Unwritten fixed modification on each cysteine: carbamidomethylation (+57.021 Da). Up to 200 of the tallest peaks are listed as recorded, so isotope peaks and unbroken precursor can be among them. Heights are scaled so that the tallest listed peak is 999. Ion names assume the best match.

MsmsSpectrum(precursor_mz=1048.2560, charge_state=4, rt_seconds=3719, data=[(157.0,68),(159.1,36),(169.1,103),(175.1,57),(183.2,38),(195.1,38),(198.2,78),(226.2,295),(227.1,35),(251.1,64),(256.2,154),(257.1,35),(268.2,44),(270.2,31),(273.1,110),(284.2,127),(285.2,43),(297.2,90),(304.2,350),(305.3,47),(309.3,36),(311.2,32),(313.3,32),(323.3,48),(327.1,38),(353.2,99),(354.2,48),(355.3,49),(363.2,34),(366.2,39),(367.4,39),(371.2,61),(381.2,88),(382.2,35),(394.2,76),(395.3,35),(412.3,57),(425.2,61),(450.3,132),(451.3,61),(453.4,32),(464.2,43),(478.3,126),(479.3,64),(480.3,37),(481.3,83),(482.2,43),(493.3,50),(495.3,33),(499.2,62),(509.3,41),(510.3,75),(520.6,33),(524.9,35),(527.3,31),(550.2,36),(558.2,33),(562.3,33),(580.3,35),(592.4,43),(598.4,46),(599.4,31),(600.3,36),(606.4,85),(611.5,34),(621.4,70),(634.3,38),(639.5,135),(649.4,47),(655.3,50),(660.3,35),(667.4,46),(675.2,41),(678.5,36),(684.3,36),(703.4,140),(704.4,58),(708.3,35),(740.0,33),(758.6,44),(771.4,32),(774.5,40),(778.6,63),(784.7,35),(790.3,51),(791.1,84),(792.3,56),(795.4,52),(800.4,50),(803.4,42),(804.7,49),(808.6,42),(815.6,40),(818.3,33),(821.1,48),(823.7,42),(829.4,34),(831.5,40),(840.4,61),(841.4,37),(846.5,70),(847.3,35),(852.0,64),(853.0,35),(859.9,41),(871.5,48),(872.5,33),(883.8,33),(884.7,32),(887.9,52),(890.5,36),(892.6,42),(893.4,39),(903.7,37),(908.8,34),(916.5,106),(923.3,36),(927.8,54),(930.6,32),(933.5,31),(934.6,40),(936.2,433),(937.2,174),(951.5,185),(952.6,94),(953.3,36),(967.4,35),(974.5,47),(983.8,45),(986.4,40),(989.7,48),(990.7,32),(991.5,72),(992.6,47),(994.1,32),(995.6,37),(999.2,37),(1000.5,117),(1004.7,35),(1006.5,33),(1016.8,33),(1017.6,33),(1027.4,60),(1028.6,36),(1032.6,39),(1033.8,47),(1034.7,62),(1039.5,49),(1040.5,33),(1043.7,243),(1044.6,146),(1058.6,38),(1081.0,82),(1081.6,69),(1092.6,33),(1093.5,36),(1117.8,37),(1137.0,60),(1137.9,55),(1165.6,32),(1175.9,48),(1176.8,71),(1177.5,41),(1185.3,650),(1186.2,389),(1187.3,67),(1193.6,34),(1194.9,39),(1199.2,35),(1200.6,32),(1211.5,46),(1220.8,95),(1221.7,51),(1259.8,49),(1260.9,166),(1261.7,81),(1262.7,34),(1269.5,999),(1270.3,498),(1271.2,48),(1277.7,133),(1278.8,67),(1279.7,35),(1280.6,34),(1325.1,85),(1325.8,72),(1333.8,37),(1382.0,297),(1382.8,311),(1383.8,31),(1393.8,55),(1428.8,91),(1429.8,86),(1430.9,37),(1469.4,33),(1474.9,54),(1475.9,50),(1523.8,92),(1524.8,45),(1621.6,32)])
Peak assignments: 175.1 (y1), 304.2 (y2), 846.5 (y7), 974.5 (y8), 1277.7 (y11), 639.5 (y11²⁺), 936.2 (y16²⁺), 1185.3 (y20²⁺), 1220.8 (y21²⁺), 1269.5 (y22²⁺), 1382.0 (y24²⁺), 1081.0 (y28³⁺), 527.3 (b6), 598.4 (b7), 655.3 (b8), 951.5 (b11), 1428.8 (b15), 226.2 (b3-H2O), 159.1 (imm W), 847.3 (y7 iso1), 952.6 (b11 iso1), 1278.8 (y11 iso1), 1429.8 (b15 iso1)
Rank 1: GVSSPVAGPAQPPPWPQPAPWSQPAFYDSSEQIASRDER
Conf.: confident
Other contenders: none found
Modified residues: none; Formula: C188H273N51O59; Monoisotopic mass: 4188.9930 Da; Share of listed intensity explained: 30%; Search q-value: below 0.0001; From protein: Synaptopodin-2 (Synpo2, Q91YE8); Location: 627-665; Taxon: Mus musculus; Observed mass: 4188.995 Da

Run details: The analysed material came from Mus musculus. The proteins had been digested by trypsin. MS2 resolution: low (0.5 m/z tolerance).